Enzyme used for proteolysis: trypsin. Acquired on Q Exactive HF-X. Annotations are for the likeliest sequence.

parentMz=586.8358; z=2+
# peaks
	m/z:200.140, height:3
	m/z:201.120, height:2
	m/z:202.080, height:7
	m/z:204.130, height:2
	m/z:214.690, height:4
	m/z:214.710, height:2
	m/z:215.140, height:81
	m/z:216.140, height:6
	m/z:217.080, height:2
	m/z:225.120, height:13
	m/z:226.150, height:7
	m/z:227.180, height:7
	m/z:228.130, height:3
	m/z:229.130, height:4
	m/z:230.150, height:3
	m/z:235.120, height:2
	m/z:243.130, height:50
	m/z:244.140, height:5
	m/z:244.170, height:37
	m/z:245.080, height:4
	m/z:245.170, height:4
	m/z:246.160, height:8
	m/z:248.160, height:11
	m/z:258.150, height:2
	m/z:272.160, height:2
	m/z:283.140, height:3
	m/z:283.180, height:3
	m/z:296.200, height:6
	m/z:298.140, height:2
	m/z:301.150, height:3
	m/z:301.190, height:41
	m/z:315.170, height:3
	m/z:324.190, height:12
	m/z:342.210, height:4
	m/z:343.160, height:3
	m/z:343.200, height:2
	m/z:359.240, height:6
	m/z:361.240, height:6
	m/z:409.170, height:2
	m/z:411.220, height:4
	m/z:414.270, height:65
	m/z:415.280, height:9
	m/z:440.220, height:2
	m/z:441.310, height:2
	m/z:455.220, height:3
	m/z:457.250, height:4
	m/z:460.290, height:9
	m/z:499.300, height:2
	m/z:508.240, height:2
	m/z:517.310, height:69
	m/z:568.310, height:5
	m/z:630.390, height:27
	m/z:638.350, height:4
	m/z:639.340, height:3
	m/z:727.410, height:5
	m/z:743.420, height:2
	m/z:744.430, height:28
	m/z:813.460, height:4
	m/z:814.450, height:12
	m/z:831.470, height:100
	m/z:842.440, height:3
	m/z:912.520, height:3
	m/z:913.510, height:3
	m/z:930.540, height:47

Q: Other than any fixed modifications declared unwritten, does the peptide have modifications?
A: No, none to report.

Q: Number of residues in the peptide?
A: 11 residues.

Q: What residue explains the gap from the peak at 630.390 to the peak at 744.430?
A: The peaks are 114.040 apart, matching asparagine (N) with residue mass 114.043.

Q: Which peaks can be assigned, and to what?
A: 246.16 -> y2, 359.24 -> y3, 460.29 -> y4, 517.31 -> y5, 630.39 -> y6, 744.43 -> y7, 831.47 -> y8, 930.54 -> y9, 243.13 -> b2, 229.13 -> y2-17, 342.21 -> y3-17, 499.30 -> y5-18, 727.41 -> y7-17, 813.46 -> y8-18, 814.45 -> y8-17, 912.52 -> y9-18, 913.51 -> y9-17, 457.25 -> y9-17^2+, 225.12 -> b2-18, 324.19 -> b3-18, 411.22 -> b4-18, 638.35 -> b6-18, 639.34 -> b6-17, 215.14 -> a2, 272.16 -> int(LGT), 283.14 -> int(VSN-18), 301.15 -> int(VSN), 343.20 -> int(GTIA)

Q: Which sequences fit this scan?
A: {"ELVSNLGTIAR": "99%"}

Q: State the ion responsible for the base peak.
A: m/z 831.470, ion y8, the last 8 residues (SNLGTIAR), charge 1+.

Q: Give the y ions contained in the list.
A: y2, y3, y4, y5, y6, y7, y8 and y9.